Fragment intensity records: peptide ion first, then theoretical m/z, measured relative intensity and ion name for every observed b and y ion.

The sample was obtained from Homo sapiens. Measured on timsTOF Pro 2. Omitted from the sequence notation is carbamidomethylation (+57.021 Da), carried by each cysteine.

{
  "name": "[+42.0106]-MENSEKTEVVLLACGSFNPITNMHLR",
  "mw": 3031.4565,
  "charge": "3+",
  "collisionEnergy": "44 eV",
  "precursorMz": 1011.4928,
  "peak_list": [[417.144, 54, "b3"], [425.262, 13, "y3"], [491.269, 52, "y8^2"], [504.176, 12, "b4"], [545.740, 33, "b9^2"], [548.290, 31, "y9^2"], [595.274, 60, "b10^2"], [621.824, 25, "y10^2"], [651.816, 49, "b11^2"], [670.345, 78, "y5"], [708.358, 45, "b12^2"], [743.877, 65, "b13^2"], [771.393, 41, "y6"], [773.866, 47, "y13^2"], [862.361, 43, "b7"], [884.477, 16, "y7"], [922.469, 72, "y16^2"], [972.003, 12, "y17^2"], [981.530, 54, "y8"], [991.404, 53, "b8"], [1090.472, 100, "b9"], [1136.583, 28, "y20^2"], [1189.541, 33, "b10"], [1302.625, 48, "b11"], [1373.138, 27, "b24^2"], [1386.695, 12, "y12"], [1415.709, 51, "b12"], [1429.680, 13, "b25^2"], [1486.746, 31, "b13"], [1546.725, 13, "y13"]]
}

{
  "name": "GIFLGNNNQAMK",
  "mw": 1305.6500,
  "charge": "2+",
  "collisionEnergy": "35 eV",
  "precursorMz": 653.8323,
  "peak_list": [[318.181, 100, "b3"], [705.335, 63, "y6"], [876.399, 60, "y8"], [989.483, 44, "y9"], [1136.552, 54, "y10"]]
}

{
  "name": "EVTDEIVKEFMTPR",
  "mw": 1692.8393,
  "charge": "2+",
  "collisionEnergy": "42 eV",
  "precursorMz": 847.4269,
  "peak_list": [[272.172, 53, "y2"], [330.166, 17, "b3"], [373.219, 100, "y3"], [445.193, 70, "b4"], [504.260, 46, "y4"], [574.235, 94, "b5"], [651.328, 80, "y5"], [687.320, 60, "b6"], [780.371, 74, "y6"], [786.388, 11, "b7"], [908.466, 32, "y7"], [1007.534, 32, "y8"], [1043.526, 11, "b9"], [1120.618, 46, "y9"], [1249.661, 31, "y10"], [1364.688, 37, "y11"], [1422.682, 26, "b12"], [1465.736, 61, "y12"]]
}

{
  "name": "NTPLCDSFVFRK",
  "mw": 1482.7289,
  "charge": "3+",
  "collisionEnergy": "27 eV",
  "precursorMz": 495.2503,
  "peak_list": [[450.282, 74, "y3"], [549.351, 74, "y4"], [586.300, 62, "y9^2"], [634.826, 100, "y10^2"], [696.419, 58, "y5"], [783.451, 16, "y6"], [1058.509, 58, "y8"], [1171.593, 14, "y9"]]
}

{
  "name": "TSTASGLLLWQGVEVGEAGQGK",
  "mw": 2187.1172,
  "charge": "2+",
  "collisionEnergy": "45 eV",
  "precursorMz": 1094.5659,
  "peak_list": [[332.193, 54, "y3"], [361.172, 11, "b4"], [389.214, 45, "y4"], [448.204, 44, "b5"], [460.251, 47, "y5"], [589.294, 25, "y6"], [618.309, 55, "b7"], [646.315, 100, "y7"], [731.393, 19, "b8"], [745.384, 49, "y8"], [844.477, 9, "b9"], [874.427, 9, "y9"], [1030.516, 25, "y11"], [1030.557, 17, "b10"], [1158.575, 53, "y12"], [1158.615, 21, "b11"], [1344.654, 35, "y13"], [1443.748, 29, "b14"], [1457.738, 27, "y14"], [1542.816, 39, "b15"], [1570.822, 31, "y15"]]
}

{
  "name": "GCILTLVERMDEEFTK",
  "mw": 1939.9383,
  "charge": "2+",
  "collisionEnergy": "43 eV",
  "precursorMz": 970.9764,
  "peak_list": [[331.143, 87, "b3"], [395.229, 52, "y3"], [444.228, 100, "b4"], [524.271, 51, "y4"], [545.275, 68, "b5"], [653.314, 52, "y5"], [658.359, 32, "b6"], [768.341, 66, "y6"], [886.470, 96, "b8"], [899.382, 18, "y7"], [1042.571, 18, "b9"], [1173.612, 51, "b10"], [1283.594, 32, "y10"], [1288.639, 30, "b11"], [1417.681, 14, "b12"], [1497.725, 17, "y12"], [1693.792, 31, "b14"]]
}

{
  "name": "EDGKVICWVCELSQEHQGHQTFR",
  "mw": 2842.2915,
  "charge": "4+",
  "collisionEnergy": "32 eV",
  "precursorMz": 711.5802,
  "peak_list": [[373.191, 10, "y6^2"], [401.692, 40, "b7^2"], [423.235, 55, "y3"], [505.749, 11, "y8^2"], [529.262, 47, "b5"], [570.271, 54, "y9^2"], [624.281, 12, "b10^2"], [634.300, 55, "y10^2"], [642.346, 60, "b6"], [677.816, 44, "y11^2"], [734.358, 87, "y12^2"], [745.374, 37, "y6"], [798.879, 100, "y13^2"], [802.376, 10, "b7"], [873.433, 57, "y7"], [878.895, 85, "y14^2"], [917.411, 46, "b15^2"], [928.429, 47, "y15^2"], [988.456, 23, "b8"], [1010.492, 38, "y8"], [1139.534, 23, "y9"], [1267.593, 37, "y10"], [1354.625, 42, "y11"]]
}

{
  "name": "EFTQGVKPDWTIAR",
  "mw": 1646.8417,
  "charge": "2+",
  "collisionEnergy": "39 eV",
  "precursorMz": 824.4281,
  "peak_list": [[460.288, 34, "y4"], [506.225, 36, "b4"], [646.367, 100, "y5"], [662.314, 53, "b6"], [761.394, 62, "y6"], [858.447, 53, "y7"], [986.542, 11, "y8"], [1002.489, 40, "b9"], [1085.610, 12, "y9"], [1142.632, 12, "y10"], [1289.616, 24, "b11"]]
}

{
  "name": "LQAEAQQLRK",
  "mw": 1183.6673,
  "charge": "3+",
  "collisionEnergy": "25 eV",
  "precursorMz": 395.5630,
  "peak_list": [[242.150, 82, "b2"], [313.187, 48, "b3"], [336.711, 33, "y5^2"], [372.230, 56, "y6^2"], [436.751, 68, "y7^2"], [472.270, 11, "y8^2"], [544.357, 99, "y4"], [672.415, 100, "y5"], [743.452, 31, "y6"], [872.495, 25, "y7"], [943.532, 25, "y8"]]
}

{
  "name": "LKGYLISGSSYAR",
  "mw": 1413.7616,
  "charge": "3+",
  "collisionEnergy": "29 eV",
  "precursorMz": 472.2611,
  "peak_list": [[242.186, 22, "b2"], [409.219, 46, "y3"], [462.271, 92, "b4"], [496.251, 66, "y4"], [575.355, 45, "b5"], [583.283, 52, "y5"], [640.305, 79, "y6"], [727.337, 100, "y7"], [840.421, 15, "y8"]]
}

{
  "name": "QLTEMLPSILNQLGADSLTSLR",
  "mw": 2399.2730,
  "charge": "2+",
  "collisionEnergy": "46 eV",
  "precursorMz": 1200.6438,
  "peak_list": [[288.203, 65, "y2"], [375.235, 60, "y3"], [472.240, 51, "b4"], [476.283, 35, "y4"], [589.367, 32, "y5"], [603.281, 100, "b5"], [676.399, 41, "y6"], [716.365, 88, "b6"], [791.426, 11, "y7"], [900.450, 25, "b8"], [919.484, 22, "y9"], [1013.534, 68, "b9"], [1032.568, 51, "y10"], [1126.618, 38, "b10"], [1240.661, 26, "b11"], [1274.670, 36, "y12"], [1368.719, 27, "b12"], [1387.754, 24, "y13"], [1481.803, 49, "b13"], [1609.862, 20, "b15"], [1684.923, 62, "y16"]]
}

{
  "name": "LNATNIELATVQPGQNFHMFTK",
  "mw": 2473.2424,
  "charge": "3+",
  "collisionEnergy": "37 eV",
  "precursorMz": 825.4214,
  "peak_list": [[395.229, 52, "y3"], [400.219, 27, "b4"], [514.262, 58, "b5"], [526.269, 24, "y4"], [555.263, 18, "y9^2"], [603.790, 67, "y10^2"], [627.346, 68, "b6"], [663.328, 67, "y5"], [717.353, 10, "y12^2"], [756.389, 23, "b7"], [803.396, 26, "y14^2"], [810.397, 47, "y6"], [869.473, 9, "b8"], [924.440, 70, "y7"], [924.459, 29, "y16^2"], [981.001, 22, "y17^2"], [1040.518, 100, "b19^2"], [1041.557, 8, "b10"], [1088.546, 33, "y19^2"], [1109.520, 31, "y9"], [1124.065, 45, "y20^2"], [1206.572, 58, "y10"], [1268.684, 9, "b12"], [1334.631, 19, "y11"], [1433.699, 9, "y12"], [1550.817, 35, "b15"], [1605.784, 8, "y14"]]
}

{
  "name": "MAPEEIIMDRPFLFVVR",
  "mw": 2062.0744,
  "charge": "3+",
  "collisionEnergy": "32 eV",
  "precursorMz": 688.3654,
  "peak_list": [[300.138, 6, "b3"], [373.256, 6, "y3"], [429.180, 25, "b4"], [439.268, 12, "y7^2"], [517.319, 66, "y8^2"], [520.324, 14, "y4"], [558.223, 11, "b5"], [574.832, 51, "y9^2"], [633.408, 13, "y5"], [640.353, 95, "y10^2"], [642.310, 10, "b11^2"], [671.307, 7, "b6"], [696.895, 100, "y11^2"], [753.437, 55, "y12^2"], [780.477, 7, "y6"], [784.391, 8, "b7"], [817.958, 83, "y13^2"], [877.529, 23, "y7"], [882.479, 72, "y14^2"], [931.006, 81, "y15^2"], [966.524, 20, "y16^2"], [1030.458, 5, "b9"], [1033.630, 5, "y8"], [1279.698, 2, "y10"], [1634.909, 5, "y13"]]
}

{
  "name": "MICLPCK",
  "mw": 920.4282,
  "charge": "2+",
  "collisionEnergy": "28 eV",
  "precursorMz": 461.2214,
  "peak_list": [[307.143, 23, "y2"], [404.196, 100, "y3"], [517.280, 44, "y4"], [677.311, 47, "y5"], [790.395, 46, "y6"]]
}